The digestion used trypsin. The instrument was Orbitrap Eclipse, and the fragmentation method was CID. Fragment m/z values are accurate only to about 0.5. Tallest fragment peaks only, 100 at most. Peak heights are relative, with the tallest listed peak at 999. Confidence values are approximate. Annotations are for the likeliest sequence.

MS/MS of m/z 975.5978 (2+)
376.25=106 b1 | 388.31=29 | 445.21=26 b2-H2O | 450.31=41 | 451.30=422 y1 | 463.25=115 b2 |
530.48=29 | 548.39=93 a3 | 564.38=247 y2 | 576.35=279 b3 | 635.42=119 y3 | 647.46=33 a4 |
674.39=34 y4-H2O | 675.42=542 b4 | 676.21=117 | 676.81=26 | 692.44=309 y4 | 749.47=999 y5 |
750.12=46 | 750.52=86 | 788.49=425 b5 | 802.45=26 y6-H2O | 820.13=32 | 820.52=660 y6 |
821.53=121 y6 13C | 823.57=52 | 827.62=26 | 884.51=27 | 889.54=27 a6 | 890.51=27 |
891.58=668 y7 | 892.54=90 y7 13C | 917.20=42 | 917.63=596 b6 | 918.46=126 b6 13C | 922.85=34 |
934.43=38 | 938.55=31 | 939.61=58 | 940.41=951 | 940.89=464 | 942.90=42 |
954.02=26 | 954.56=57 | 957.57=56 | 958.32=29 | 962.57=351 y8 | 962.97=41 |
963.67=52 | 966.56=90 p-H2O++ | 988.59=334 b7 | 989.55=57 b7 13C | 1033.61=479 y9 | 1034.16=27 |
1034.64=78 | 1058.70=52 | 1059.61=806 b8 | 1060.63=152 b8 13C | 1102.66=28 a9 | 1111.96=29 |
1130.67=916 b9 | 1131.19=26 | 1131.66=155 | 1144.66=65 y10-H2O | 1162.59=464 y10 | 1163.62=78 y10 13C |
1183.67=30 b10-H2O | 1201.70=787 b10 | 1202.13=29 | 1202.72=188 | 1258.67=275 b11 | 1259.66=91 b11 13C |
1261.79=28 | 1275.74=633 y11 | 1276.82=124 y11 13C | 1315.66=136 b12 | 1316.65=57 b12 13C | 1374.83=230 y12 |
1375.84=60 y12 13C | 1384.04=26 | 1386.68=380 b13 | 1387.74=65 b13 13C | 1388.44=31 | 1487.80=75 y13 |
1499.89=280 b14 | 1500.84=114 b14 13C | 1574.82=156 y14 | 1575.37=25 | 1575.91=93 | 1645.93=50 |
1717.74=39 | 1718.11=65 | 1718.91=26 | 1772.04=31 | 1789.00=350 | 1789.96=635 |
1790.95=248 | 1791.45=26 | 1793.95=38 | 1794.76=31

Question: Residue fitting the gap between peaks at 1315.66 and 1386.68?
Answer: Spacing 71.02 -> alanine (A), residue mass 71.04.

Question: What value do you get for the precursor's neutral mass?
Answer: Taking the proton mass 1.00728 off the m/z and then multiplying by 2 gives 1949.181 Da.

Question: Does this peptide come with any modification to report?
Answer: Yes. Mods: a TMTpro tag on the N-terminus and a TMTpro tag on K15.

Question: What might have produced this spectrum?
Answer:
* (tmtpro)-ASLVLEAAAAGGALK(tmtpro) [secure]